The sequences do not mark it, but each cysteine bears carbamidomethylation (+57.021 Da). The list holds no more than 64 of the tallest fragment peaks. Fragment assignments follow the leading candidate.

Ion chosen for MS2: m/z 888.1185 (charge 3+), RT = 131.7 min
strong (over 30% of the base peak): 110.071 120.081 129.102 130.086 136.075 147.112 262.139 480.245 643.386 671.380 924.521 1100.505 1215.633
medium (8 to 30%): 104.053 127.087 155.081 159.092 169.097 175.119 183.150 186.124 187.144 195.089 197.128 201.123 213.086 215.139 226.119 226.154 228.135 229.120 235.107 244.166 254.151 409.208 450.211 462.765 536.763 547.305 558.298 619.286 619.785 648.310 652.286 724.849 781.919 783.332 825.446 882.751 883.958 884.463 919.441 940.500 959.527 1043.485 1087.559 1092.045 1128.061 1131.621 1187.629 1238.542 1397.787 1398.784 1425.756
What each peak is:
* 136.075 = imm. Y
* 110.071 = imm. H
* 120.081 = imm. F
* 671.380 = b7
* 147.112 = y1
* 129.102 = y1-H2O
* 262.139 = y2
* 130.086 = y1-NH3
* 1100.505 = y10
* 480.245 = y4
* 924.521 = b10
* 643.386 = a7
* 1215.633 = b13
* 155.081 = int PG
* 619.785 = y11(2+) isotope
* 619.286 = y11(2+)
* 409.208 = y3
* 558.298 = b6
* 825.446 = b9
* 781.919 = b16(2+)
* 884.463 = b18(2+) isotope
* 254.151 = int PGV
* 1092.045 = b22(2+)
* 462.765 = b10(2+)
* 226.119 = int AGP
* 652.286 = y6
* 883.958 = b18(2+)
* 201.123 = int TV
* 235.107 = int YA
* 195.089 = int HG
* 783.332 = y7
* 940.500 = b19(2+)
* 104.053 = imm. M
* 1043.485 = y9
* 919.441 = y17(2+)
* 127.087 = int PG-CO
Potential peptides: {"RGGTVSIPGVYAGPIHGFLMGDAFDK": "confident, 99%"}
Cleavages seen: 15 of 25 | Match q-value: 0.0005 | Measured neutral mass: 2661.334 Da

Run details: Enzyme used for proteolysis: trypsin. Instrument used: Q Exactive. Fragmentation used: HCD.